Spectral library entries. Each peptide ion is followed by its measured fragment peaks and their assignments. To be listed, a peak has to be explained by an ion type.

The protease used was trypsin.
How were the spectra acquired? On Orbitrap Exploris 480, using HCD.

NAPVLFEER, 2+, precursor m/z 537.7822
120.080	10	imm(F)
158.091	65	a2
169.132	65	internal-PV-CO
175.118	16	y1
186.086	26	b2
197.127	43	internal-PV
261.155	4	internal-LF
266.112	4	b3-NH3
283.139	8	b3
304.160	13	y2
310.210	10	internal-PVL
433.201	9	y3
445.239	52	y7++
563.246	3	y4-NH3
580.270	36	y4
676.328	5	y5-NH3
693.352	100	y5
792.419	34	y6
872.449	2	y7-NH3
889.472	95	y7
Estimated confidence: 99%